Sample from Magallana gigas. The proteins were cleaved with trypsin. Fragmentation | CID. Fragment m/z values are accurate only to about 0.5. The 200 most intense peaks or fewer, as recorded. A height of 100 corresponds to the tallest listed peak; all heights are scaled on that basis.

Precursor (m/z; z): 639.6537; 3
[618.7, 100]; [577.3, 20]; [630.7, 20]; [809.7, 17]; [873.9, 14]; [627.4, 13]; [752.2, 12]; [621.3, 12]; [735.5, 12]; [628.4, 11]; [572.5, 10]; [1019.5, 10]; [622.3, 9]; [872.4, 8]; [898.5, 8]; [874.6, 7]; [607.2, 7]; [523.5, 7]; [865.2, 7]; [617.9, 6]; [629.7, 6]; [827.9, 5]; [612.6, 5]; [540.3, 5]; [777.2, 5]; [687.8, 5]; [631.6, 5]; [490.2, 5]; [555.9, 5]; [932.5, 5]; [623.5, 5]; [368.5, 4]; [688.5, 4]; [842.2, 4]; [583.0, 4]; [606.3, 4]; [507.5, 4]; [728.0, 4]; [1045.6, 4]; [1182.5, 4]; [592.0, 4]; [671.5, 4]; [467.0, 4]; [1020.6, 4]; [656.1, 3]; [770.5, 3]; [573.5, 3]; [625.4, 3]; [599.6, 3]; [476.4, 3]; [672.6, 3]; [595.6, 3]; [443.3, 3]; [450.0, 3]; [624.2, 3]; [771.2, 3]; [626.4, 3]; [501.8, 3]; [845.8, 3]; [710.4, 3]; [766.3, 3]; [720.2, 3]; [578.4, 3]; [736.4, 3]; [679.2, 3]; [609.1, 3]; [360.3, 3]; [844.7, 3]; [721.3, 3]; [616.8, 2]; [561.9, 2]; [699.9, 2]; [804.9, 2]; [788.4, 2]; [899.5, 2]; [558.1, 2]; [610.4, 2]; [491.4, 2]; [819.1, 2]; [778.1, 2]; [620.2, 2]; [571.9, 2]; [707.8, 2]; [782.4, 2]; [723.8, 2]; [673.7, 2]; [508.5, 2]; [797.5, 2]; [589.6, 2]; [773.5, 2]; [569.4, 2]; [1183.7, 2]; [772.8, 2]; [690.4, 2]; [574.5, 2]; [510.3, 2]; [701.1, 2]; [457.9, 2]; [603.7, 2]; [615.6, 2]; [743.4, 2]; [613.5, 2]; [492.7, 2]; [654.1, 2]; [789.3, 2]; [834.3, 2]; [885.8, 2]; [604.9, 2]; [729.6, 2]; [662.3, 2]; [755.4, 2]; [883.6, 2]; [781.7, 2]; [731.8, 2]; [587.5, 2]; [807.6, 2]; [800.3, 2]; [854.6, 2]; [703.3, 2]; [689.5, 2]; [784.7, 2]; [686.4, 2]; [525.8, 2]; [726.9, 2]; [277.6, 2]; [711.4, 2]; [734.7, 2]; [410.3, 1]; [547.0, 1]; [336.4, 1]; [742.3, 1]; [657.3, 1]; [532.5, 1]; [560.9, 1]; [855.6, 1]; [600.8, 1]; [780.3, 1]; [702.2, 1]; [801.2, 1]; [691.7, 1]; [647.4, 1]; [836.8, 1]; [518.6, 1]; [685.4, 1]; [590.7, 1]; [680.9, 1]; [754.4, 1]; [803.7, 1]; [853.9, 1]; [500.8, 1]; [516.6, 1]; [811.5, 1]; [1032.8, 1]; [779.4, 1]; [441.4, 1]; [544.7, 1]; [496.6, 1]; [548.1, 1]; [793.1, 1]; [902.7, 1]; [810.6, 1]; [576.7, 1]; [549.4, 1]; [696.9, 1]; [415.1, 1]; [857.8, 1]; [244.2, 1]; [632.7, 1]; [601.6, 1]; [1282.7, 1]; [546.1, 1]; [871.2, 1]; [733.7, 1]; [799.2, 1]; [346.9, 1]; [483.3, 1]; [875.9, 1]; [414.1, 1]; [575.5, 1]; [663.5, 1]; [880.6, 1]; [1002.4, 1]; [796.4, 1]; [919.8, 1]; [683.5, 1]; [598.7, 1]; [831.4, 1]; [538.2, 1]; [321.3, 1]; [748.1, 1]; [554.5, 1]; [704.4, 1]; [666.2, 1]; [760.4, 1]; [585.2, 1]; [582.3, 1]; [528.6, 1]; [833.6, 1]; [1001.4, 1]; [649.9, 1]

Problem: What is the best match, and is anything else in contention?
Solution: GLEDKETVFYVEM(ox)GKR, 0.99

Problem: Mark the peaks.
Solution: 360.3: y3+, 572.5: y9++, 577.3: y14-H2O+++ or y14-NH3+++, 735.5: y6+, 736.4: y6+ isotope, 752.2: y12++, 773.5: b7+, 809.7: y13++, 872.4: b8+, 873.9: y14++, 898.5: y7+, 899.5: y7+ isotope, 1019.5: b9+, 1020.6: b9+ isotope, 1045.6: y8+, 1182.5: b10+, 1183.7: b10+ isotope

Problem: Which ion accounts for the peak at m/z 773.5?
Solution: m/z 773.5, ion b7+, the first 7 residues (GLEDKET), charge 1+.